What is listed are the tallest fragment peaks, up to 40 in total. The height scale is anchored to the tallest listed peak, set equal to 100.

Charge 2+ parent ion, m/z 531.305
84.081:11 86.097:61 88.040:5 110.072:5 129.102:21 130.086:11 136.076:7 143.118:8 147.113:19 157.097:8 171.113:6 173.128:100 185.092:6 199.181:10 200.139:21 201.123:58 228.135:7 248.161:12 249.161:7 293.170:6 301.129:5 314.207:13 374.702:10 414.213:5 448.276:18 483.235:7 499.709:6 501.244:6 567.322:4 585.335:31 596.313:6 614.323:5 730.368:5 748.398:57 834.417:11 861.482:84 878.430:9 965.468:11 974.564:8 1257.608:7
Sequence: SLIYHSITK
Assignment confidence: almost certain
Chemical formula: C49H80N12O14
Monoisotopic mass: 1060.5917 Da
Cleavages seen: 7 of 8
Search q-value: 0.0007
Observed mass: 1060.595 Da
Cleavage: one end was not made by the enzyme
Ion assignments: 173.13 is a2, 861.48 is y7, 86.10 is Imm-L/I, 201.12 is b2, 748.40 is y6, 585.34 is y5, 129.10 is y1-H2O, 147.11 is y1, 448.28 is y4, 314.21 is b3, 248.16 is y2, 84.08 is Imm-K-NH3, 130.09 is y1-NH3, 374.70 is y6(2+), 974.56 is y8, 136.08 is Imm-Y, 501.24 is internal-IYHS, 293.17 is y5(2+), 596.31 is b5-H2O, 301.13 is internal-YH, 614.32 is b5, 110.07 is Imm-H, 414.21 is internal-IYH, 567.32 is y5-H2O

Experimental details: Source organism: Arabidopsis thaliana. Proteins were cut into peptides with trypsin. Instrument: Q Exactive HF. Peaks come from MaxQuant's processed lists, in which most multiply charged fragments are given as 1+.